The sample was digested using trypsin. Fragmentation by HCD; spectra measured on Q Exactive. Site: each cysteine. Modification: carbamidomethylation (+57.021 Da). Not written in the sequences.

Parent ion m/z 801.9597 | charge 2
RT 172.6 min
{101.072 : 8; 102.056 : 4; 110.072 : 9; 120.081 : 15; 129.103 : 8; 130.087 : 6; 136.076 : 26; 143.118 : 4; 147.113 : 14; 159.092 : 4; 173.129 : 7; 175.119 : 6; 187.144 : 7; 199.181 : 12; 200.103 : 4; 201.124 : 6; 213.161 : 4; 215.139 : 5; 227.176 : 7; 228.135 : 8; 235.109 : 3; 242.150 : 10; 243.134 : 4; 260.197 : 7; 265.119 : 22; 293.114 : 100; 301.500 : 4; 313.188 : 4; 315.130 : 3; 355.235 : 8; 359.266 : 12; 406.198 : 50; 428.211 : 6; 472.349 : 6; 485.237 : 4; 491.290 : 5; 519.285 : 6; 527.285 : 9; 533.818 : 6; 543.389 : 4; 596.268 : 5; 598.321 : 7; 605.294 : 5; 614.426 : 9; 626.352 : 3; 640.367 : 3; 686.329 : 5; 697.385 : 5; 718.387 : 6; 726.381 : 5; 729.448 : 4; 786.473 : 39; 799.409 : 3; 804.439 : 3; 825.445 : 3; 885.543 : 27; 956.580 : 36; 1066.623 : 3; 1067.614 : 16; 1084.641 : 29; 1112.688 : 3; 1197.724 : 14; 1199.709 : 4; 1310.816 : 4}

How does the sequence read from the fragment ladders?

From precursor m/z 801.9597 and charge 2+, the neutral mass comes to 1601.905 Da.

y ladder as read from the C-terminus, with water plus a proton (19.018) as the base:
y1 147.113: +128.095 = K
y2 260.197: +113.084 = L/I
y3 359.266: +99.069 = V
y4 472.349: +113.083 = L/I
y5 543.389: +71.040 = A
y6 614.426: +71.037 = A
y7 729.448: +115.022 = D
y8 786.473: +57.025 = G
y9 885.543: +99.070 = V
y10 956.580: +71.037 = A
y11 1084.641: +128.061 = Q
y12 1197.724: +113.083 = L/I
y13 1310.816: +113.092 = L/I
Intact peptide (MH+) less the final y ion: 292.10 = a gap that fits E + Y (order open)

Here is the b series, read from the N-terminus and starting from a proton (1.007):
b2 293.114: +292.107 = a gap that fits E + Y (order open)
b3 406.198: +113.084 = L/I
b4 519.285: +113.087 = L/I
b6 718.387: +199.102 = a gap that fits A + Q (order open)

Combined: <gap 292.107>LLQAVGDAALVLK. These steps give only the mass of each gap. Any L could be I.

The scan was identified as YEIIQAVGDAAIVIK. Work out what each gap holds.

YE weighs 292.106, for the gap of 292.107.
Total: 1601.903 Da calculated, 1601.905 Da from the precursor.

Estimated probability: 0.99
Fragment assignments: 101.07 = Imm-Q, 102.06 = Imm-E, 129.10 = y1-18, 130.09 = y1-17, 136.08 = Imm-Y, 147.11 = y1, 199.18 = internal II-28, 200.10 = internal QA, 213.16 = internal IV, 215.14 = internal EI-28, 227.18 = internal II, 228.14 = internal AVG, 242.15 = internal IQ, 243.13 = internal EI, 260.20 = y2, 265.12 = a2, 293.11 = b2, 313.19 = internal IQA, 315.13 = internal GDAA, 355.24 = internal IIQ, 359.27 = y3, 406.20 = b3, 472.35 = y4, 491.29 = a4, 519.29 = b4, 533.82 = y11-18^2, 543.39 = y5, 614.43 = y6, 718.39 = b6, 729.45 = y7, 786.47 = y8, 885.54 = y9, 956.58 = y10, 1066.62 = y11-18, 1067.61 = y11-17, 1084.64 = y11, 1197.72 = y12, 1310.82 = y13